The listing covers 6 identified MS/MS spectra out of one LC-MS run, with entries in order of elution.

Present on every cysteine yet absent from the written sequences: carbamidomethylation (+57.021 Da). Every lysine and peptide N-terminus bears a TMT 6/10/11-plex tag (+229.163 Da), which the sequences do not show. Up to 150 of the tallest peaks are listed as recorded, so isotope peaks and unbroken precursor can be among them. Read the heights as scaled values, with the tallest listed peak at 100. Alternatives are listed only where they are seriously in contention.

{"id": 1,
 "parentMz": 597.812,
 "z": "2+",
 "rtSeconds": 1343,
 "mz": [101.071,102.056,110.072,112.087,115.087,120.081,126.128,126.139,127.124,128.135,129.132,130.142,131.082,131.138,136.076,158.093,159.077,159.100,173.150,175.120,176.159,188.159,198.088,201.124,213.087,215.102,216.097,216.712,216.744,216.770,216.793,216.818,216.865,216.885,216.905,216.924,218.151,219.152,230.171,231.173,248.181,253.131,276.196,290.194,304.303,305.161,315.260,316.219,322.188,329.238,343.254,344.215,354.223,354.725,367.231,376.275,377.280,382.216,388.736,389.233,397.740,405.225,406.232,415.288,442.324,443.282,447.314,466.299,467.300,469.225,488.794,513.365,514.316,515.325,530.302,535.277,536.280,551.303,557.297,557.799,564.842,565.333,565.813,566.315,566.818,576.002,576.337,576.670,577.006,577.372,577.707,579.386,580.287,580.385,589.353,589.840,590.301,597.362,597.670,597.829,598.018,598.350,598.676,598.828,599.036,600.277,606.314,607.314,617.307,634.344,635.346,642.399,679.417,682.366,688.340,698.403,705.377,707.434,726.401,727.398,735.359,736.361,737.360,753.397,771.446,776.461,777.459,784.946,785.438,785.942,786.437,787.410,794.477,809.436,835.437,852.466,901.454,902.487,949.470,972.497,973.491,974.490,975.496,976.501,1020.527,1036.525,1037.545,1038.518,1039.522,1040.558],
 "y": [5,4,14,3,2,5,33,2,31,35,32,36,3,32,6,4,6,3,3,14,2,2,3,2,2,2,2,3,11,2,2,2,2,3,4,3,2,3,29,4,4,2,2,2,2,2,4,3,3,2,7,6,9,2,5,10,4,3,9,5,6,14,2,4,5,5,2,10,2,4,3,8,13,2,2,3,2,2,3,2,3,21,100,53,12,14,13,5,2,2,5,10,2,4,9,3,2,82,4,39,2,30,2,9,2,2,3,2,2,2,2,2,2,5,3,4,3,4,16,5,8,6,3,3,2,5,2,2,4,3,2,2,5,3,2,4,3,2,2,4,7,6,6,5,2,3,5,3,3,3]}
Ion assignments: {"565.813": "precursor-CH4SO 2+", "566.315": "precursor-CH4SO 2+ isotope", "130.142": "reporter ion", "128.135": "reporter ion", "126.128": "reporter ion", "131.138": "reporter ion", "129.132": "reporter ion", "127.124": "reporter ion", "230.171": "tag ion", "726.401": "b5", "405.225": "y3-CH4SO", "175.120": "y1", "514.316": "b3", "566.818": "precursor-CH4SO 2+ 2nd isotope", "344.215": "b1", "443.282": "b2", "120.081": "imm F", "727.398": "b5 isotope", "469.225": "y3", "698.403": "a5", "415.288": "a2", "231.173": "tag ion isotope", "158.093": "y1-NH3", "809.436": "b6-CH4SO", "112.087": "imm R-NH3", "322.188": "y2", "688.340": "y6-CH4SO", "316.219": "a1", "406.232": "y3-CH4SO isotope", "305.161": "y2-NH3", "617.307": "y5-CH4SO", "787.410": "y7-CH4SO"}
Top candidate: NVAPDM(+15.99)FR
Confidence in the match: 90%
From protein: Peptidylglycine alpha-amidating monooxygenase (Pam, P14925)

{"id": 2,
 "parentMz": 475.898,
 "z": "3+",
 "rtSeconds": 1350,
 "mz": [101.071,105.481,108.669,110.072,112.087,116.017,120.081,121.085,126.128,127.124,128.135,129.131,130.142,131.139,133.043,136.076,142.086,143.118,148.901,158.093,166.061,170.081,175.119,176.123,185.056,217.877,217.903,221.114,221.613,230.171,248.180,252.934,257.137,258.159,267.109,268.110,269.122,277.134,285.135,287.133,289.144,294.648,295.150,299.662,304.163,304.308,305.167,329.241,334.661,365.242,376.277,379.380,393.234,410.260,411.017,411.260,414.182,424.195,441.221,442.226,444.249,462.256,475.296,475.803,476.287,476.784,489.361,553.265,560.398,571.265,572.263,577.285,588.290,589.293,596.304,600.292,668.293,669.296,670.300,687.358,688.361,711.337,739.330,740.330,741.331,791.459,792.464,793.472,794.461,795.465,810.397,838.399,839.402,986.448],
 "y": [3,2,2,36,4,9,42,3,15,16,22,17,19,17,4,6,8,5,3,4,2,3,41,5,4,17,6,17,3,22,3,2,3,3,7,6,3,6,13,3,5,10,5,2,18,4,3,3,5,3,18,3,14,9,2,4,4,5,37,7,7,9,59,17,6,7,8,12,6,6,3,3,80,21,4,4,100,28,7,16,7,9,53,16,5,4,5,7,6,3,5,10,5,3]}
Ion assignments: {"668.293": "b3", "588.290": "y4", "739.330": "b4", "120.081": "imm F", "175.119": "y1", "441.221": "y3", "110.072": "imm H", "669.296": "b3 isotope", "128.135": "reporter ion", "230.171": "tag ion", "589.293": "y4 isotope", "130.142": "reporter ion", "304.163": "y2", "131.139": "reporter ion", "129.131": "reporter ion", "221.114": "y3 2+", "687.358": "y5", "740.330": "b4 isotope", "127.124": "reporter ion", "126.128": "reporter ion", "393.234": "b1", "285.135": "internal FH", "553.265": "b2", "838.399": "b5", "294.648": "y4 2+", "711.337": "a4", "688.361": "y5 isotope", "267.109": "internal HE", "442.226": "y3 isotope", "670.300": "b3 2nd isotope", "571.265": "y4-NH3", "136.076": "imm Y", "741.331": "b4 2nd isotope", "424.195": "y3-NH3", "176.123": "y1 isotope", "839.402": "b5 isotope", "295.150": "y4 2+ isotope", "133.043": "imm C(cam)", "158.093": "y1-NH3", "112.087": "imm R-NH3", "121.085": "imm F isotope", "365.242": "a1", "221.613": "y3 2+ isotope", "572.263": "y4-NH3 isotope", "287.133": "y2-NH3", "305.167": "y2 isotope"}
Top candidate: YCDAVFHER
Confidence in the match: 99%
From protein: Transcriptional repressor CTCF (Ctcf, Q9R1D1)

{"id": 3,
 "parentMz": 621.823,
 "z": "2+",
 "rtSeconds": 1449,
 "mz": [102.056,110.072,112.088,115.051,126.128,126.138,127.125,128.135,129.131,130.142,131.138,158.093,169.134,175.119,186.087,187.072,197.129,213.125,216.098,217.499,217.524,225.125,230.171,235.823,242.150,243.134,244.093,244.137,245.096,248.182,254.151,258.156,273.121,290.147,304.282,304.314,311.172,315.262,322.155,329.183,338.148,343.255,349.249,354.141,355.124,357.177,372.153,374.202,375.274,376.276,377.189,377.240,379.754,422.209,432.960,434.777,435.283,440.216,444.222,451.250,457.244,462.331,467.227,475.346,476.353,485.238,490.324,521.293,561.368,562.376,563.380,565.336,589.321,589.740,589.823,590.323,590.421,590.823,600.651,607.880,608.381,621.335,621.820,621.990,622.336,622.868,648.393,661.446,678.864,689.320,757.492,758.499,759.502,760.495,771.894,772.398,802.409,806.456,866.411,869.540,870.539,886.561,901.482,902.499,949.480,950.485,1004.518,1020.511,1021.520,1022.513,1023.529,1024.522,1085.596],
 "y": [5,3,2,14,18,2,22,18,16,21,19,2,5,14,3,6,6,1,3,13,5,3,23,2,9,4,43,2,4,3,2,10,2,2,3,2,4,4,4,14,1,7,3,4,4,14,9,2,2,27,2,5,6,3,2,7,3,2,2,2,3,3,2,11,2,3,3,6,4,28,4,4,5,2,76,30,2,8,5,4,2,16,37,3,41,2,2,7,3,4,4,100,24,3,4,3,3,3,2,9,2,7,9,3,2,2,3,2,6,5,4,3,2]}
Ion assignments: {"589.823": "precursor-CH4SO 2+", "621.820": "precursor 2+", "590.323": "precursor-CH4SO 2+ isotope", "230.171": "tag ion", "127.125": "reporter ion", "130.142": "reporter ion", "131.138": "reporter ion", "128.135": "reporter ion", "126.128": "reporter ion", "129.131": "reporter ion", "175.119": "y1", "590.823": "precursor-CH4SO 2+ 2nd isotope", "377.240": "b1", "689.320": "y7-CH4SO", "802.409": "y8-CH4SO", "806.456": "b6", "462.331": "a2", "349.249": "a1", "490.324": "b2", "112.088": "imm R-NH3", "273.121": "y2-NH3", "158.093": "y1-NH3", "648.393": "b4", "866.411": "y8", "290.147": "y2"}
Top candidate: FIASTGM(+15.99)DR
Confidence in the match: 90%
From protein: Pre-mRNA-processing factor 19 (Prpf19, Q9JMJ4)

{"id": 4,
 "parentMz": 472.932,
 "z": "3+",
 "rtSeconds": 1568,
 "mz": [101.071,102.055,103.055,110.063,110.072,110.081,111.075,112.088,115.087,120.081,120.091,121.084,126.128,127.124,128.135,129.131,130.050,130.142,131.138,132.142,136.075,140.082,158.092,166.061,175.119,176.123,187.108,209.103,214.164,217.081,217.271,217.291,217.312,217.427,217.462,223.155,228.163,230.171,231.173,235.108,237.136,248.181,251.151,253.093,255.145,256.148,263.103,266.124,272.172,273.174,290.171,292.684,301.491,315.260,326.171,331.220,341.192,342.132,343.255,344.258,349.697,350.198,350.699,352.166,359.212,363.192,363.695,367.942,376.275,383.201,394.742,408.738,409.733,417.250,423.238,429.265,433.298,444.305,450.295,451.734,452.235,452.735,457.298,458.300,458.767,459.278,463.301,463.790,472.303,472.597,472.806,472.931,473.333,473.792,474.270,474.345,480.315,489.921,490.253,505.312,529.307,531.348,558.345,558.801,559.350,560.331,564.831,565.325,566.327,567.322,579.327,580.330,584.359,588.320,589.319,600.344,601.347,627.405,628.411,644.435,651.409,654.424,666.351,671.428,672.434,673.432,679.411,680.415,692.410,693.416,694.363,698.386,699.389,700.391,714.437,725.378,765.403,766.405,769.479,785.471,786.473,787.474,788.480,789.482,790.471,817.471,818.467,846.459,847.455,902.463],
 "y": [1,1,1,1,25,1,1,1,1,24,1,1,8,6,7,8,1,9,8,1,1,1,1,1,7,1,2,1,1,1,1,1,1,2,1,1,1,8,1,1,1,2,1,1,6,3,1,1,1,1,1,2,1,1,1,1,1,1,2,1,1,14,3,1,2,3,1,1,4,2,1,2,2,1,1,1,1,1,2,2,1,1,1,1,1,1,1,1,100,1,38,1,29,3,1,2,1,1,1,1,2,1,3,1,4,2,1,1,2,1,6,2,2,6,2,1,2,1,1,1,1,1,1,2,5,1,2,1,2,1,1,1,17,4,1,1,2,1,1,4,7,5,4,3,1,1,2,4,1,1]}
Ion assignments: {"110.072": "imm H", "120.081": "imm F", "130.142": "reporter ion", "126.128": "reporter ion", "131.138": "reporter ion", "129.131": "reporter ion", "230.171": "tag ion", "175.119": "y1", "128.135": "reporter ion", "127.124": "reporter ion", "579.327": "y5", "588.320": "b4", "363.192": "b5 2+", "692.410": "y6", "580.330": "y5 isotope", "589.319": "b4 isotope", "158.092": "y1-NH3", "112.088": "imm R-NH3", "290.171": "y5 2+", "102.055": "imm E", "121.084": "imm F isotope", "111.075": "imm H isotope", "363.695": "b5 2+ isotope", "472.931": "precursor 3+", "459.278": "b3", "231.173": "tag ion isotope", "725.378": "b5", "176.123": "y1 isotope", "331.220": "b1", "693.416": "y6 isotope", "132.142": "reporter ion isotope", "423.238": "y3"}
Top candidate: TAGEHLGVTFR
Confidence in the match: 98%

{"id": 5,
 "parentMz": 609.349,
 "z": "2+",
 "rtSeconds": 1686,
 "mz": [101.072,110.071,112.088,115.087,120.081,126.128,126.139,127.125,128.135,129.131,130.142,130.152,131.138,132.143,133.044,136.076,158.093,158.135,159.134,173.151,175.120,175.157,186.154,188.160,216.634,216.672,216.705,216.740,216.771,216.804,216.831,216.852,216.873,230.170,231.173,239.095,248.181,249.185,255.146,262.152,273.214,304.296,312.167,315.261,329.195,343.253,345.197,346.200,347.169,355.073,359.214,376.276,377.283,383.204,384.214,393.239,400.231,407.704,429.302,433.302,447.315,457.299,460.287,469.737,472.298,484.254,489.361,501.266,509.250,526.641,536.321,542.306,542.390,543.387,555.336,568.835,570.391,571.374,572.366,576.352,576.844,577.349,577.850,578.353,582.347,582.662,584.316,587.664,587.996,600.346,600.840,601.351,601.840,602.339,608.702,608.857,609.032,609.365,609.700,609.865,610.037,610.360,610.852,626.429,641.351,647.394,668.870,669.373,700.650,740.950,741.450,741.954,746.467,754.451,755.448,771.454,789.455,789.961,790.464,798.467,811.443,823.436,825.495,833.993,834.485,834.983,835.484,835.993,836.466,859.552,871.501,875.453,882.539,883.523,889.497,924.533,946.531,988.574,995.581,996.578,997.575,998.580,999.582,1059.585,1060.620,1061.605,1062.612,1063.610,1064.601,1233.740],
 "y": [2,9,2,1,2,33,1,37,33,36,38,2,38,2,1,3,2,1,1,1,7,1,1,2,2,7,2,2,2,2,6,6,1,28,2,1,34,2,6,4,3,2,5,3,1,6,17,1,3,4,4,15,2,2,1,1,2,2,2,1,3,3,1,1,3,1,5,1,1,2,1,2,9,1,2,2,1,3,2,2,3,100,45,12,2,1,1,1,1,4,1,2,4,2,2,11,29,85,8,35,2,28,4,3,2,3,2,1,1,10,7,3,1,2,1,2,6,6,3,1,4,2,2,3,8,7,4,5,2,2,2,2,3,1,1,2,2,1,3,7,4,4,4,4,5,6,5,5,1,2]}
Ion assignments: {"577.349": "precursor-CH4SO 2+", "577.850": "precursor-CH4SO 2+ isotope", "130.142": "reporter ion", "131.138": "reporter ion", "127.125": "reporter ion", "129.131": "reporter ion", "126.128": "reporter ion", "128.135": "reporter ion", "230.170": "tag ion", "578.353": "precursor-CH4SO 2+ 2nd isotope", "542.390": "a3", "175.120": "y1", "343.253": "b1", "255.146": "y2-NH3", "312.167": "y3-NH3", "600.346": "precursor-H2O 2+", "811.443": "y8-CH4SO", "315.261": "a1", "457.299": "b2", "231.173": "tag ion isotope", "429.302": "a2", "112.088": "imm R-NH3", "871.501": "b6-H2O", "400.231": "y4", "383.204": "y4-NH3", "132.143": "reporter ion isotope", "158.093": "y1-NH3", "875.453": "y8", "946.531": "b7", "484.254": "y5-NH3", "570.391": "b3", "889.497": "b6", "329.195": "y3", "600.840": "precursor-NH3 2+", "584.316": "y6-CH4SO"}
Top candidate: LNIM(+15.99)TAGPR
Confidence in the match: 90%
From protein: Catalase (Cat, P04762)

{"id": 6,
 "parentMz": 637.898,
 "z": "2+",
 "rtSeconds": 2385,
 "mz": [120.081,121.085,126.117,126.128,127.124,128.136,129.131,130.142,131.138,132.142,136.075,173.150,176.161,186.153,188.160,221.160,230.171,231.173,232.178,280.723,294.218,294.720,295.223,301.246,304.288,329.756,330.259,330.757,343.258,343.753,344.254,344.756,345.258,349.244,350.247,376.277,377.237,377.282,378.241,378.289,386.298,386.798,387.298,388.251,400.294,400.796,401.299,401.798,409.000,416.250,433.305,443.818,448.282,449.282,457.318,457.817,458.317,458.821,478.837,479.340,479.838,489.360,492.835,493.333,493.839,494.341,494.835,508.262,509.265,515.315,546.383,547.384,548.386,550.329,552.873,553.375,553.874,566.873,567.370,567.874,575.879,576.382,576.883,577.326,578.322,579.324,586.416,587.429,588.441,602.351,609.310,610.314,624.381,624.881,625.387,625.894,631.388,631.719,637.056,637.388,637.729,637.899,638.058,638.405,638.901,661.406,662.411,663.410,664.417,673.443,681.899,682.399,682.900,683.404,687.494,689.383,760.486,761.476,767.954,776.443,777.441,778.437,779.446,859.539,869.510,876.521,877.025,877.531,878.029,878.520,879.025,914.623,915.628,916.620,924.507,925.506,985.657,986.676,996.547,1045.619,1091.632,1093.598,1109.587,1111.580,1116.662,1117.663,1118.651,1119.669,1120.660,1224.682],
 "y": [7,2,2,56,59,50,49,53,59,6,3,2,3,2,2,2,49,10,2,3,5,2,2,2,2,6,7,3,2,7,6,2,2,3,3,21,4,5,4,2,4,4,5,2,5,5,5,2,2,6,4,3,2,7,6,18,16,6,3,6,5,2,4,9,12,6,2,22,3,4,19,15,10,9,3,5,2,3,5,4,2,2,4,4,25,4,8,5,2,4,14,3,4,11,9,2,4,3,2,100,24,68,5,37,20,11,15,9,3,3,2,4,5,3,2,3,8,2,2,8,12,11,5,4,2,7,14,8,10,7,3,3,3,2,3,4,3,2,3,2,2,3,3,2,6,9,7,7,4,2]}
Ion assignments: {"637.899": "precursor 2+", "127.124": "reporter ion", "131.138": "reporter ion", "126.128": "reporter ion", "130.142": "reporter ion", "128.136": "reporter ion", "230.171": "tag ion", "129.131": "reporter ion", "638.405": "precursor 2+ isotope", "376.277": "y1", "638.901": "precursor 2+ 2nd isotope", "231.173": "tag ion isotope", "760.486": "y5", "586.416": "y3", "132.142": "reporter ion isotope", "416.250": "b1", "377.282": "y1 isotope", "859.539": "y6", "515.315": "b2", "602.351": "b3", "689.383": "b4", "673.443": "y4", "232.178": "tag ion 2nd isotope", "126.117": "reporter ion", "489.360": "y2", "388.251": "a1"}
Top candidate: WVSSPLK
Confidence in the match: 90%

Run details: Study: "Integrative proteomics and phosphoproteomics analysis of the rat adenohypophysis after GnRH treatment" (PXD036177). Organism: Rattus norvegicus. Proteolytic enzyme: trypsin. Instrument: Q Exactive HF, HCD.